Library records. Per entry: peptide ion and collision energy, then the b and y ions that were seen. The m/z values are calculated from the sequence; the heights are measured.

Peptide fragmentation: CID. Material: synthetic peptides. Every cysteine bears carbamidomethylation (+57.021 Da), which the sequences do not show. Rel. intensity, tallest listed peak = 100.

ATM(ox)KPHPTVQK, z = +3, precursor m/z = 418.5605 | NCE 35
#1 m/z 147.113 (I 12) = y1
#2 m/z 173.092 (I 12) = b2
#3 m/z 286.674 (I 94) = y5++
#4 m/z 341.671 (I 12) = b6++
#5 m/z 355.203 (I 6) = y6++
#6 m/z 374.240 (I 12) = y3
#7 m/z 390.197 (I 18) = b7++
#8 m/z 403.730 (I 47) = y7++
#9 m/z 448.222 (I 6) = b4
#10 m/z 467.777 (I 12) = y8++
#11 m/z 475.287 (I 6) = y4
#12 m/z 490.255 (I 24) = b9++
#13 m/z 541.295 (I 100) = y9++
#14 m/z 545.275 (I 35) = b5
#15 m/z 554.284 (I 65) = b10++
#16 m/z 572.340 (I 29) = y5
#17 m/z 591.819 (I 18) = y10++
#18 m/z 682.334 (I 24) = b6

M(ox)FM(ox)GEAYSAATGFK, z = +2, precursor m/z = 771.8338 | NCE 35
#1 m/z 294.181 (I 7) = y2
#2 m/z 295.111 (I 21) = b2
#3 m/z 341.182 (I 5) = y7++
#4 m/z 351.203 (I 19) = y3
#5 m/z 422.714 (I 2) = y8++
#6 m/z 442.146 (I 36) = b3
#7 m/z 452.250 (I 36) = y4
#8 m/z 458.232 (I 17) = y9++
#9 m/z 499.168 (I 5) = b4
#10 m/z 522.753 (I 2) = y10++
#11 m/z 523.287 (I 24) = y5
#12 m/z 551.264 (I 7) = y11++
#13 m/z 594.325 (I 31) = y6
#14 m/z 624.782 (I 31) = y12++
#15 m/z 628.211 (I 40) = b5
#16 m/z 681.357 (I 67) = y7
#17 m/z 698.316 (I 5) = y13++
#18 m/z 699.248 (I 33) = b6
#19 m/z 844.420 (I 69) = y8
#20 m/z 862.311 (I 26) = b7
#21 m/z 915.457 (I 100) = y9
#22 m/z 949.343 (I 7) = b8
#23 m/z 1020.380 (I 10) = b9
#24 m/z 1044.500 (I 21) = y10
#25 m/z 1091.417 (I 14) = b10
#26 m/z 1101.521 (I 81) = y11
#27 m/z 1192.465 (I 10) = b11
#28 m/z 1248.557 (I 69) = y12
#29 m/z 1249.486 (I 21) = b12
#30 m/z 1395.625 (I 26) = y13
#31 m/z 1396.555 (I 33) = b13

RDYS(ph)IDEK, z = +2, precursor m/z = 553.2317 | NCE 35
#1 m/z 276.155 (I 6) = y2
#2 m/z 504.266 (I 100) = y4
#3 m/z 830.308 (I 6) = b6
#4 m/z 959.351 (I 1) = b7

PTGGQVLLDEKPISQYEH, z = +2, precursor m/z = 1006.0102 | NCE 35
#1 m/z 313.151 (I 2) = b4
#2 m/z 441.209 (I 12) = b5
#3 m/z 448.183 (I 10) = y3
#4 m/z 540.278 (I 20) = b6
#5 m/z 565.777 (I 3) = y9++
#6 m/z 569.809 (I 2) = b11++
#7 m/z 576.241 (I 3) = y4
#8 m/z 618.335 (I 4) = b12++
#9 m/z 653.362 (I 20) = b7
#10 m/z 663.273 (I 26) = y5
#11 m/z 679.833 (I 2) = y11++
#12 m/z 718.393 (I 12) = b14++
#13 m/z 736.375 (I 5) = y12++
#14 m/z 766.446 (I 27) = b8
#15 m/z 776.357 (I 7) = y6
#16 m/z 782.422 (I 3) = b15++
#17 m/z 785.909 (I 2) = y13++
#18 m/z 849.938 (I 5) = y14++
#19 m/z 863.954 (I 11) = b16++
#20 m/z 873.410 (I 100) = y7
#21 m/z 878.449 (I 8) = y15++
#22 m/z 881.473 (I 77) = b9
#23 m/z 906.960 (I 34) = y16++
#24 m/z 928.475 (I 31) = b17++
#25 m/z 957.484 (I 19) = y17++
#26 m/z 1010.515 (I 8) = b10
#27 m/z 1130.548 (I 81) = y9
#28 m/z 1138.610 (I 46) = b11
#29 m/z 1235.663 (I 3) = b12
#30 m/z 1245.575 (I 50) = y10
#31 m/z 1348.747 (I 21) = b13
#32 m/z 1358.659 (I 38) = y11
#33 m/z 1435.779 (I 5) = b14
#34 m/z 1471.743 (I 32) = y12
#35 m/z 1563.838 (I 10) = b15
#36 m/z 1570.811 (I 10) = y13
#37 m/z 1726.901 (I 7) = b16
#38 m/z 1855.944 (I 16) = b17

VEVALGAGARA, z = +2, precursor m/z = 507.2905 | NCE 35
#1 m/z 229.118 (I 23) = b2
#2 m/z 246.156 (I 6) = y2
#3 m/z 317.193 (I 6) = y3
#4 m/z 328.187 (I 13) = b3
#5 m/z 343.701 (I 1) = y8++
#6 m/z 374.215 (I 27) = y4
#7 m/z 393.235 (I 8) = y9++
#8 m/z 399.224 (I 13) = b4
#9 m/z 445.252 (I 16) = y5
#10 m/z 457.756 (I 2) = y10++
#11 m/z 462.767 (I 100) = b10++
#12 m/z 502.273 (I 35) = y6
#13 m/z 512.308 (I 3) = b5
#14 m/z 569.329 (I 11) = b6
#15 m/z 615.357 (I 24) = y7
#16 m/z 640.366 (I 20) = b7
#17 m/z 686.394 (I 22) = y8
#18 m/z 697.388 (I 7) = b8
#19 m/z 768.425 (I 6) = b9
#20 m/z 785.463 (I 31) = y9

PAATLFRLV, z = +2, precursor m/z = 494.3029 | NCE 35
#1 m/z 169.097 (I 21) = b2
#2 m/z 231.170 (I 2) = y2
#3 m/z 240.134 (I 24) = b3
#4 m/z 324.216 (I 3) = y5++
#5 m/z 341.182 (I 22) = b4
#6 m/z 379.221 (I 26) = b7++
#7 m/z 387.271 (I 15) = y3
#8 m/z 410.258 (I 3) = y7++
#9 m/z 435.763 (I 100) = b8++
#10 m/z 445.777 (I 4) = y8++
#11 m/z 454.266 (I 26) = b5
#12 m/z 534.340 (I 94) = y4
#13 m/z 601.334 (I 5) = b6
#14 m/z 647.424 (I 52) = y5
#15 m/z 748.472 (I 50) = y6
#16 m/z 757.436 (I 8) = b7
#17 m/z 819.509 (I 94) = y7
#18 m/z 870.520 (I 6) = b8
#19 m/z 890.546 (I 17) = y8

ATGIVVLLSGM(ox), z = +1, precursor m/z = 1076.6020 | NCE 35
#1 m/z 310.107 (I 2) = y3
#2 m/z 423.191 (I 8) = y4
#3 m/z 442.266 (I 3) = b5
#4 m/z 536.275 (I 38) = y5
#5 m/z 541.334 (I 12) = b6
#6 m/z 635.343 (I 21) = y6
#7 m/z 654.419 (I 68) = b7
#8 m/z 734.412 (I 10) = y7
#9 m/z 767.503 (I 100) = b8
#10 m/z 847.496 (I 2) = y8
#11 m/z 854.535 (I 60) = b9
#12 m/z 904.517 (I 6) = y9
#13 m/z 911.556 (I 29) = b10
#14 m/z 1005.565 (I 2) = y10

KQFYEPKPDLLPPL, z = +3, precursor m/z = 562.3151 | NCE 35
#1 m/z 229.155 (I 12) = y2
#2 m/z 326.207 (I 62) = y3
#3 m/z 567.293 (I 3) = b4
#4 m/z 623.827 (I 2) = b10++
#5 m/z 680.369 (I 100) = b11++
#6 m/z 696.335 (I 8) = b5
#7 m/z 728.895 (I 27) = b12++
#8 m/z 777.422 (I 1) = b13++
#9 m/z 778.922 (I 4) = y13++
#10 m/z 793.388 (I 3) = b6

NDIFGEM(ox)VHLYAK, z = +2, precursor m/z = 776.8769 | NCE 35
#1 m/z 230.077 (I 5) = b2
#2 m/z 343.161 (I 50) = b3
#3 m/z 381.213 (I 26) = y3
#4 m/z 490.230 (I 8) = b4
#5 m/z 494.297 (I 22) = y4
#6 m/z 503.755 (I 1) = y8++
#7 m/z 530.232 (I 3) = b9++
#8 m/z 532.266 (I 8) = y9++
#9 m/z 547.251 (I 3) = b5
#10 m/z 605.800 (I 42) = y10++
#11 m/z 631.356 (I 33) = y5
#12 m/z 662.342 (I 84) = y11++
#13 m/z 676.294 (I 4) = b6
#14 m/z 703.824 (I 5) = b12++
#15 m/z 719.855 (I 16) = y12++
#16 m/z 730.425 (I 12) = y6
#17 m/z 823.329 (I 4) = b7
#18 m/z 877.460 (I 18) = y7
#19 m/z 922.398 (I 8) = b8
#20 m/z 1006.503 (I 16) = y8
#21 m/z 1059.456 (I 22) = b9
#22 m/z 1063.524 (I 100) = y9
#23 m/z 1172.541 (I 32) = b10
#24 m/z 1210.593 (I 95) = y10
#25 m/z 1323.677 (I 5) = y11
#26 m/z 1335.604 (I 24) = b11
#27 m/z 1406.641 (I 12) = b12

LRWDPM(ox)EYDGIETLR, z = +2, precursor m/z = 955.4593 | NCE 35
#1 m/z 389.251 (I 3) = y3
#2 m/z 456.272 (I 1) = b3
#3 m/z 518.293 (I 1) = y4
#4 m/z 554.250 (I 2) = b8++
#5 m/z 571.299 (I 100) = b4
#6 m/z 611.763 (I 1) = b9++
#7 m/z 670.314 (I 1) = y11++
#8 m/z 688.399 (I 64) = y6
#9 m/z 803.426 (I 2) = y7
#10 m/z 820.867 (I 2) = y13++
#11 m/z 868.403 (I 3) = b14++
#12 m/z 898.917 (I 4) = y14++
#13 m/z 944.429 (I 7) = b7
#14 m/z 966.489 (I 5) = y8
#15 m/z 1095.532 (I 1) = y9
#16 m/z 1107.493 (I 1) = b8
#17 m/z 1222.520 (I 30) = b9
#18 m/z 1339.620 (I 74) = y11
#19 m/z 1392.625 (I 1) = b11
#20 m/z 1454.647 (I 2) = y12
#21 m/z 1521.668 (I 3) = b12
#22 m/z 1640.726 (I 3) = y13
#23 m/z 1735.800 (I 2) = b14

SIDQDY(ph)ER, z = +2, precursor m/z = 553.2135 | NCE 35
#1 m/z 175.119 (I 2) = y1
#2 m/z 201.123 (I 19) = b2
#3 m/z 304.162 (I 5) = y2
#4 m/z 316.150 (I 11) = b3
#5 m/z 395.642 (I 1) = y5++
#6 m/z 444.209 (I 8) = b4
#7 m/z 453.155 (I 66) = y6++
#8 m/z 509.698 (I 5) = y7++
#9 m/z 547.191 (I 12) = y3
#10 m/z 662.218 (I 25) = y4
#11 m/z 790.277 (I 5) = y5
#12 m/z 802.266 (I 3) = b6
#13 m/z 905.304 (I 100) = y6
#14 m/z 931.308 (I 2) = b7

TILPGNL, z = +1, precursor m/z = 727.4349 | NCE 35
#1 m/z 246.145 (I 2) = y2
#2 m/z 303.166 (I 1) = y3
#3 m/z 400.219 (I 100) = y4
#4 m/z 513.303 (I 22) = y5
#5 m/z 596.340 (I 5) = b6

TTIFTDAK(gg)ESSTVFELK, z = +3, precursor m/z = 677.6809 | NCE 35
#1 m/z 203.103 (I 6) = b2
#2 m/z 260.197 (I 4) = y2
#3 m/z 316.187 (I 4) = b3
#4 m/z 389.239 (I 2) = y3
#5 m/z 463.255 (I 4) = b4
#6 m/z 496.756 (I 2) = b8++
#7 m/z 520.269 (I 2) = y9++
#8 m/z 536.308 (I 19) = y4
#9 m/z 561.277 (I 4) = b9++
#10 m/z 564.303 (I 3) = b5
#11 m/z 604.793 (I 18) = b10++
#12 m/z 635.376 (I 10) = y5
#13 m/z 641.338 (I 9) = y10++
#14 m/z 648.309 (I 4) = b11++
#15 m/z 698.833 (I 2) = b12++
#16 m/z 734.370 (I 8) = y12++
#17 m/z 736.424 (I 11) = y6
#18 m/z 748.367 (I 2) = b13++
#19 m/z 750.367 (I 3) = b7
#20 m/z 784.894 (I 22) = y13++
#21 m/z 821.902 (I 3) = b14++
#22 m/z 823.456 (I 11) = y7
#23 m/z 858.428 (I 53) = y14++
#24 m/z 886.423 (I 2) = b15++
#25 m/z 910.488 (I 13) = y8
#26 m/z 914.970 (I 100) = y15++
#27 m/z 942.965 (I 1) = b16++
#28 m/z 965.494 (I 3) = y16++
#29 m/z 992.505 (I 2) = b8
#30 m/z 1039.531 (I 8) = y9